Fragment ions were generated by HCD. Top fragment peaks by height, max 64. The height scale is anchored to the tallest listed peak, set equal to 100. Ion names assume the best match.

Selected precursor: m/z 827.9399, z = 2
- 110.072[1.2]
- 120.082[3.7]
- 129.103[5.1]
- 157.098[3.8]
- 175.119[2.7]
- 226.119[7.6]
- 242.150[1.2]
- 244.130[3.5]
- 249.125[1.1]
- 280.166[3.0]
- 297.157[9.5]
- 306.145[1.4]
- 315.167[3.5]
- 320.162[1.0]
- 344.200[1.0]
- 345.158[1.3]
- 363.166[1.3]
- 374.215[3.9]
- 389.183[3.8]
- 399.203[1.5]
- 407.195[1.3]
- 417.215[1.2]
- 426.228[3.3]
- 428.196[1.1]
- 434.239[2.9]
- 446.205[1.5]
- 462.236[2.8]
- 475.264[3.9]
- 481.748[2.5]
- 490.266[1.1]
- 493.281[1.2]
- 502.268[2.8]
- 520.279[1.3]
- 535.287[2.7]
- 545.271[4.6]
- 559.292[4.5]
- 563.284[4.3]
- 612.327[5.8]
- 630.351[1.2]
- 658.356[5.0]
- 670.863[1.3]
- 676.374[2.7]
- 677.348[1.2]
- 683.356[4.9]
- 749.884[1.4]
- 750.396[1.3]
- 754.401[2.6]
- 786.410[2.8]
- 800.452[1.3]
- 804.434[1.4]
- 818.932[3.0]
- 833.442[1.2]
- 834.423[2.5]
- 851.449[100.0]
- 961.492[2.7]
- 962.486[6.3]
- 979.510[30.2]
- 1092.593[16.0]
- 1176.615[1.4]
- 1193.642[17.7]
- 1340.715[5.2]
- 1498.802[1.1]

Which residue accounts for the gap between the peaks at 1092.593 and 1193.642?
A gap of 101.049 fits threonine (T), residue mass 101.048.

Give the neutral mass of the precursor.
Subtract 1.00728 from the m/z and multiply the result by 2: 1653.865 Da.

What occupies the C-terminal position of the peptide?
Arginine, R.

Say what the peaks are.
immonium H (110.072), immonium F (120.082), a2+ (129.103), b2+ (157.098), y1+ (175.119), b3-H2O+ (226.119), int LQ (242.150), b3+ (244.130), int FT (249.125), b4-H2O+ (297.157), int SAF (306.145), b4+ (315.167), int AFT (320.162), y4+ (374.215), int SAFT (407.195), y9++ (426.228), a5+ (434.239), b5+ (462.236), y5+ (475.264), y10-NH3++ (481.748), int FTLQ (490.266), a6+ (535.287), b6-H2O+ (545.271), b6+ (563.284), y6+ (612.327), b7-H2O+ (658.356), y13++ (670.863), b7+ (676.374), y7+ (683.356), y15++ (749.884), y8+ (754.401), b8-H2O+ (786.410), b8+ (804.434), prec-H2O++ (818.932), y9-H2O+ (833.442), y9-NH3+ (834.423), y9+ (851.449), y10-H2O+ (961.492), y10-NH3+ (962.486), y10+ (979.510), y11+ (1092.593), y12-NH3+ (1176.615), y12+ (1193.642), y13+ (1340.715)

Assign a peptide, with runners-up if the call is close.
{"GVSAFTLQPAAHTGAAR": "99%"}

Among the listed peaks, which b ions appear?
b2, b3, b4, b5, b6, b7 and b8.

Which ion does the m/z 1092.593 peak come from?
The signal at m/z 1092.593 is annotated y11+: the last 11 residues (LQPAAHTGAAR), charge 1+.

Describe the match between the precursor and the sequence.
Against the calculated m/z of 827.9366, the error is +4.0 ppm.

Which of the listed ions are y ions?
y1, y4, y5, y6, y7, y8, y9, y10, y11, y12, y13 and y15.